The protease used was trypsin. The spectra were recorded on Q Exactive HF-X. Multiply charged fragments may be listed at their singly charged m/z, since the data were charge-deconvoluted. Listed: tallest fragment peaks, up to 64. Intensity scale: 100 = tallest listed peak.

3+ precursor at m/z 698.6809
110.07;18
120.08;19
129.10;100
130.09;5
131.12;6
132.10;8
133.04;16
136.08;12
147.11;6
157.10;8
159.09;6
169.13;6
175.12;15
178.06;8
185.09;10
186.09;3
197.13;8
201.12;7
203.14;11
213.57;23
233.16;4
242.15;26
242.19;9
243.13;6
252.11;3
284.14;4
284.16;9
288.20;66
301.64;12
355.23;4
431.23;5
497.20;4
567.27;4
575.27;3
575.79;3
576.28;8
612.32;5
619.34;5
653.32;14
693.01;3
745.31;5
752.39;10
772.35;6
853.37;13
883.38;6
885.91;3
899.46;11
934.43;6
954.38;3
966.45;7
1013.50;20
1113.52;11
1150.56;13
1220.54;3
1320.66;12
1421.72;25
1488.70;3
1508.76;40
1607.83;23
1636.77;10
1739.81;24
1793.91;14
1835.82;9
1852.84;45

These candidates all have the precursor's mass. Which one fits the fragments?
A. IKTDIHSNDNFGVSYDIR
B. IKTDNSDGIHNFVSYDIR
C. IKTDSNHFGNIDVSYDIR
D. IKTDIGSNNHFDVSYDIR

It's B: IKTDNSDGIHNFVSYDIR.

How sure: 99%
Assignments:
immonium H 110.07
immonium F 120.08
immonium Y 136.08
y1 175.12
b2 242.19
y2 288.20
y9-NH3(2+) 567.27
y9(2+) 575.79
y5 653.32
prec-NH3(3+) 693.01
y6 752.39
y7 899.46
y8 1013.50
y9 1150.56
y11 1320.66
y14 1636.77
y16-NH3 1835.82
y16 1852.84